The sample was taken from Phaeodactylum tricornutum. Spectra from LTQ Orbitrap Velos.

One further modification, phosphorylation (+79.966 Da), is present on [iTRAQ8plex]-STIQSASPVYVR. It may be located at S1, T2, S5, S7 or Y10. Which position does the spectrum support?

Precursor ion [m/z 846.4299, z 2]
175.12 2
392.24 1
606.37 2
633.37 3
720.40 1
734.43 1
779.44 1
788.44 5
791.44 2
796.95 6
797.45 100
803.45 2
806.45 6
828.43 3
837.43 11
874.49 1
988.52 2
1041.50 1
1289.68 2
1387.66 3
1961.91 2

Assigned site S5: [iTRAQ8plex]-STIQS[Phospho]ASPVYVR. The assignment to S5 agrees with y6 at 720.40 and y7 at 791.44, while the assignment to S7 does not. Modification at S5 explains b3 at 606.37 and b4 at 734.43; modification at T2 does not. ion(s): b1 at 392.24, b3 at 606.37 and b4 at 734.43 | fits: S5 | does not fit: S1.

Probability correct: 99%
Explained peaks: precursor-H3PO4^2+ 797.45; precursor-H2O^2+ 837.43; y5 633.37; y1 175.12; y7 791.44; b3 606.37; y9-H3PO4 988.52; b5-H3PO4 803.45; b1 392.24; b7-H2O 1041.50; y6 720.40; b4 734.43; b6-H3PO4 874.49